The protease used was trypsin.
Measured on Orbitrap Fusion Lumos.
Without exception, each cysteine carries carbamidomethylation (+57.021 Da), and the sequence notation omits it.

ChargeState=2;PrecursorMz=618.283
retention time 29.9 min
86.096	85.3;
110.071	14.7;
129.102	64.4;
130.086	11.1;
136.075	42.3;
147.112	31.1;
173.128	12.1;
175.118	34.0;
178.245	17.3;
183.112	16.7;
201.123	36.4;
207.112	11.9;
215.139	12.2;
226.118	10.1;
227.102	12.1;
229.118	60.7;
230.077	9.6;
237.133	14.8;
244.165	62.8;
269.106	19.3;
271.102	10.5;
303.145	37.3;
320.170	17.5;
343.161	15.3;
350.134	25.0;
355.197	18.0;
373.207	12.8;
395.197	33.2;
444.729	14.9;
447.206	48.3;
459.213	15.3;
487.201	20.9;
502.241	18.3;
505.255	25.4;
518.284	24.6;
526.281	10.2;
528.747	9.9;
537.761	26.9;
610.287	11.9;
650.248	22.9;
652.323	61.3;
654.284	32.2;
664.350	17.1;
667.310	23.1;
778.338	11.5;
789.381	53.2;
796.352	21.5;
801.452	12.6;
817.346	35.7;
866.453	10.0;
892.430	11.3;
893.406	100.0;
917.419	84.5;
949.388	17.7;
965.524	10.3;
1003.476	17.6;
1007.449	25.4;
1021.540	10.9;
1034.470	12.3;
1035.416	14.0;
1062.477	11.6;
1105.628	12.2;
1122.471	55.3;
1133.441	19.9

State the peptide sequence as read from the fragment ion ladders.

The precursor ion (m/z 618.283, charge 2+) has a neutral mass of 1234.551 Da.

y ladder (C-terminus first), start = water + proton (19.018):
y1 147.112: +128.094 = K
y2 244.165: +97.053 = P
y3 373.207: +129.042 = E
y5 667.310: +294.103 = a gap that fits F + M(+15.99), or M + Y (order open)
y6 796.352: +129.042 = E
y7 893.406: +97.054 = P
y8 1007.449: +114.043 = N
y9 1122.471: +115.022 = D
What is left from the last y ion to MH+: 113.09 = L/I

b series from the N-terminal end, starting value H+ (1.007):
b2 229.118: +228.111 = a gap that fits D + L/I, or E + V, or M + P (order open)
b3 343.161: +114.043 = N

Result: LDNPE[gap 294.103]EPK, incomplete where a mass is shown. Each L may be isoleucine.

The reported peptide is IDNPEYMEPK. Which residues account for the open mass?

294.103: YM, 294.104 by calculation
The whole peptide comes to 1234.554 Da, against 1234.551 measured.

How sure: almost certain
Annotated peaks: 86.096 [imm(L/I)]; 129.102 [y_1-H2O+]; 130.086 [y_1-NH3+]; 136.075 [imm(Y)]; 147.112 [y_1+]; 201.123 [a_2+]; 229.118 [b_2+]; 244.165 [y_2+]; 343.161 [b_3+]; 355.197 [y_3-H2O+]; 373.207 [y_3+]; 447.206 [y_7++]; 650.248 [int(PEYME)]; 667.310 [y_5+]; 778.338 [y_6-H2O+]; 796.352 [y_6+]; 893.406 [y_7+]; 1007.449 [y_8+]; 1122.471 [y_9+]